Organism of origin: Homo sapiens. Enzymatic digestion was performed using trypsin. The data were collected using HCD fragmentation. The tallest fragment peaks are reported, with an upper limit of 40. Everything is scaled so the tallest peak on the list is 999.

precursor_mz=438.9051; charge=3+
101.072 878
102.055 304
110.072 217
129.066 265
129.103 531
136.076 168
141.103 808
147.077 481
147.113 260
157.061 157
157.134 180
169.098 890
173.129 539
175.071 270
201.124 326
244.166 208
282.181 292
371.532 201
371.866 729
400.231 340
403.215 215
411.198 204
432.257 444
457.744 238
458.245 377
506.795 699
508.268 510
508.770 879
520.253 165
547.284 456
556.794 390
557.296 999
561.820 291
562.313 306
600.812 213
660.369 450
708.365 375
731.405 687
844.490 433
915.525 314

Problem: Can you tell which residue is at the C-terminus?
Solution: Lysine, i.e. K.

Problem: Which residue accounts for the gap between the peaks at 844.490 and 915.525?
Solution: Delta = 71.035; match: alanine (A) (residue mass 71.037).

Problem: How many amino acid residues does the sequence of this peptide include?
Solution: Its length is 12 residues.

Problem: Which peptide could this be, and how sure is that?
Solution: SSQPALALDERK
Confidence: 99%

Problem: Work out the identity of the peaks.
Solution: 147.113 (y1 +K); 432.257 (y3 +ER); 547.284 (y4 +D); 660.369 (y5 +L); 731.405 (y6 +A); 844.490 (y7 +L); 915.525 (y8 +A); 506.795 (y9(2+) +P); 175.071 (b2 +SS); 129.103 (y1-H2O); 561.820 (y10-H2O(2+)); 562.313 (y10-NH3(2+)); 157.061 (b2-H2O); 147.077 (a2); 282.181 (internal-PAL); 101.072 (immonium Q); 102.055 (immonium E)

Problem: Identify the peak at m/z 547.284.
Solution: That's y4 at m/z 547.284, in other words the last 4 residues (DERK), charge 1+.